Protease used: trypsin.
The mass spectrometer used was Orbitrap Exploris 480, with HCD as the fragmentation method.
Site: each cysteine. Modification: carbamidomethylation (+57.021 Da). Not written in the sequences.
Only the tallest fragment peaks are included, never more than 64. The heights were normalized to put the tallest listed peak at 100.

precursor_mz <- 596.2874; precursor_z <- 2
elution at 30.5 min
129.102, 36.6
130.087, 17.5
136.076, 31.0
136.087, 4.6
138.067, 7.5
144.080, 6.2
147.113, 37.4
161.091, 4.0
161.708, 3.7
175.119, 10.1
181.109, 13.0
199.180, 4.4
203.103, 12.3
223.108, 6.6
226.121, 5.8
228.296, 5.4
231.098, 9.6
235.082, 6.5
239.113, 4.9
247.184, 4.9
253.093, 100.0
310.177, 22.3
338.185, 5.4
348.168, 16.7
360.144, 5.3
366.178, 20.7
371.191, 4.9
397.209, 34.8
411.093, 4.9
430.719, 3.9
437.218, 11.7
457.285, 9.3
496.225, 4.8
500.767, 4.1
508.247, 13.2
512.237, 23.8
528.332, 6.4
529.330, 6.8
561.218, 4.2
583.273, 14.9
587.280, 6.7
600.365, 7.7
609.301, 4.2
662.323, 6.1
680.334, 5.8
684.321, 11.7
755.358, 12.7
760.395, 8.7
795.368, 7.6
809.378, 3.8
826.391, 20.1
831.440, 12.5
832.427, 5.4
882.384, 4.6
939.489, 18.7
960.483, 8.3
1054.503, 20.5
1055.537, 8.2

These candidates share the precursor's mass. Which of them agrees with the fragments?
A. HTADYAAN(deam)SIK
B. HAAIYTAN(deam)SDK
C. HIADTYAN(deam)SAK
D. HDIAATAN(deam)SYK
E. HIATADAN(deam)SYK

HDIAATAN(deam)SYK, choice D. Per candidate, the matched b and y ions number 3 for A, 2 for B, 4 for C, 18 for D and 10 for E.

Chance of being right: 99%
Fragment assignments:
ion	m/z
y1	147.11
y2	310.18
y3	397.21
y4	512.24
y5	583.27
y6	684.32
y7	755.36
y8	826.39
y9	939.49
y10	1054.50
b2	253.09
b3	366.18
b4	437.22
b5	508.25
b6	609.30
b7	680.33
b8	795.37
b9	882.38
y1-H2O	129.10
y1-NH3	130.09
y8-NH3	809.38
b2-H2O	235.08
b3-H2O	348.17
b7-H2O	662.32
a3	338.19
precursor-H2O(2+)	587.28
int DIAA	371.19
immonium Y	136.08